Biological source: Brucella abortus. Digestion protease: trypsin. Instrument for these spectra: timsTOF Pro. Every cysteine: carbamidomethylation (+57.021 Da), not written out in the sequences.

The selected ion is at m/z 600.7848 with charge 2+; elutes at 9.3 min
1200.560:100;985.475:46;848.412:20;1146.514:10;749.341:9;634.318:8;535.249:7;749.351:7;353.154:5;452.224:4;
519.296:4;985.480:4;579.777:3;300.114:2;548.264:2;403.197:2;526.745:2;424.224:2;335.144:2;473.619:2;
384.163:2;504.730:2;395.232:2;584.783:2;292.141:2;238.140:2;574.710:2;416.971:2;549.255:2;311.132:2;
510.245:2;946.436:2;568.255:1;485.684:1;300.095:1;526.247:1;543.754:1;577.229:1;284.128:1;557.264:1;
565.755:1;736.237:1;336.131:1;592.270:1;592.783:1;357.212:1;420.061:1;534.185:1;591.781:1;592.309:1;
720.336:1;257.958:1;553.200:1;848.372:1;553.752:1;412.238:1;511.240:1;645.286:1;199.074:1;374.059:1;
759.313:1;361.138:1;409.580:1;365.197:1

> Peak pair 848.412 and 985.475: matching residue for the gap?
Taking the difference yields 137.063, in agreement with histidine (H), residue mass 137.059.

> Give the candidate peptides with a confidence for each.
1) SQHVDDVTGSR, probability 0.99

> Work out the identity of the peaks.
519.296: y(5), 634.318: y(6), 749.341: y(7), 848.412: y(8), 985.475: y(9), 557.264: y(10)^2, 353.154: b(3), 452.224: b(4), 284.128: b(5)^2, 403.197: y(4)-17, 548.264: y(10)-18^2, 199.074: b(2)-17, 335.144: b(3)-18, 336.131: b(3)-17, 504.730: b(10)-18^2, 591.781: parent-18^2, 592.270: parent-17^2, 1200.560: parent

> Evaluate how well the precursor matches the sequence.
With a calculated m/z of 600.7838, the error comes to +1.6 ppm.

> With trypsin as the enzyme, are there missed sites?
None.